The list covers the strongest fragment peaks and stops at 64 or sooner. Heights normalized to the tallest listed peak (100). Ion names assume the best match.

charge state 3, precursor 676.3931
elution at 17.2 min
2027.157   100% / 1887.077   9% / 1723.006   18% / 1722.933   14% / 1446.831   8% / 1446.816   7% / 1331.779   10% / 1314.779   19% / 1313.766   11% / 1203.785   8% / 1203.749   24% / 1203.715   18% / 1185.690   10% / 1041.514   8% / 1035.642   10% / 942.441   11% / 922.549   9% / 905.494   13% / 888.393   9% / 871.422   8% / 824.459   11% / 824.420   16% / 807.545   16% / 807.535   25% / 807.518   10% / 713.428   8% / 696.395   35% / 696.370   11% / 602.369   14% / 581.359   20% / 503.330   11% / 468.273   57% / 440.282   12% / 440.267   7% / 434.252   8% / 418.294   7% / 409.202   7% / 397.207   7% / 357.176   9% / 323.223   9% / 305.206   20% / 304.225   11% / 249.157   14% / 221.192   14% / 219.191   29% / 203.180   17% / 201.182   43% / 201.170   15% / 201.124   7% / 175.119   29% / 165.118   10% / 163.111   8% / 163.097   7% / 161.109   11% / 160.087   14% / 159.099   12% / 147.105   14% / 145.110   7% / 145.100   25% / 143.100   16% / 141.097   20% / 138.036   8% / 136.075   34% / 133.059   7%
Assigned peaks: 175.119 -> y_1; 807.535 -> y_4; 922.549 -> y_5; 1035.642 -> y_6; 1203.749 -> y_8; 602.369 -> y_8++; 1331.779 -> y_9; 1446.816 -> y_10; 468.273 -> b_1; 581.359 -> b_2; 696.395 -> b_3; 1313.766 -> y_9-H2O; 1314.779 -> y_9-NH3; 440.282 -> a_1; 2027.157 -> precursor; 357.176 -> int. LDQ; 397.207 -> int. PALD; 136.075 -> imm Y
Proposed peptide: (itraq8)-YLDQPALDTVK(itraq8)R
Probability correct: 99%
Mods: an iTRAQ 8-plex tag on the N-terminus and an iTRAQ 8-plex tag on K11 | Chemical formula: C77[13C]14H151N23[15N]2O26 | Precursor error: -4.8 ppm | Intensity explained: 43% | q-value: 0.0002 | Neutral mass: 2026.157 Da | Order not fixed by the main ion series: P5-A6, T9-K11

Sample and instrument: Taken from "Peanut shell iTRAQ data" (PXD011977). The sample was sourced from Arachis hypogaea. Recorded for this sample: run type: fraction series; material: shell; extract: high-pH reversed-phase peptide fraction; itraq channels: mixed treatment conditions. The sample was digested using trypsin. Tandem mass spectra were obtained on TripleTOF 5600.